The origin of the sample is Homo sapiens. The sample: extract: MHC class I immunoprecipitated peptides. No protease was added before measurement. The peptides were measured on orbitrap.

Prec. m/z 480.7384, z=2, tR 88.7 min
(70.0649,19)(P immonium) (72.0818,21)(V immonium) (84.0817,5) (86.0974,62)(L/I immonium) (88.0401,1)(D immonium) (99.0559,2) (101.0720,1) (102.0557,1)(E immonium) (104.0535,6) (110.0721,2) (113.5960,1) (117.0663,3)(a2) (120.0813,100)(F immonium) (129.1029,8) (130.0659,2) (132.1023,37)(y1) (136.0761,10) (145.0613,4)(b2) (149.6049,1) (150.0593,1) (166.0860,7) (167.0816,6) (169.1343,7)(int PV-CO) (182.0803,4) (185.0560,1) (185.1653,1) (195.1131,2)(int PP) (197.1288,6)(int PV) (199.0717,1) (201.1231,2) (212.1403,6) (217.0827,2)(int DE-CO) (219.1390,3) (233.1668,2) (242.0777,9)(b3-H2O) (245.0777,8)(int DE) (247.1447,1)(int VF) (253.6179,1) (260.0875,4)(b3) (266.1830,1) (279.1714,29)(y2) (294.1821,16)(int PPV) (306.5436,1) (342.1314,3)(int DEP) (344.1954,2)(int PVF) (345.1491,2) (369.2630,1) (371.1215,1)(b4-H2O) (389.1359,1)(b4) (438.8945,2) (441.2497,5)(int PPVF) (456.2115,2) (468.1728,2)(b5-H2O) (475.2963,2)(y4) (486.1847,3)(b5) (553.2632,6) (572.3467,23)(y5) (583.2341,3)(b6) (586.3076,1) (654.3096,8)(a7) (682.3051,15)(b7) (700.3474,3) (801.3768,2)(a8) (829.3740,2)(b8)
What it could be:
  GSDEPPVFL | 99%
PTMs: none
Calculated mass: 959.4600 Da
Error: +2.3 ppm
Bond coverage: 7 of 8
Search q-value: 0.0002
Protein: Cytosol aminopeptidase (LAP3, P28838)
Residues: 254-262
Species: Homo sapiens
Precursor neutral mass: 959.462 Da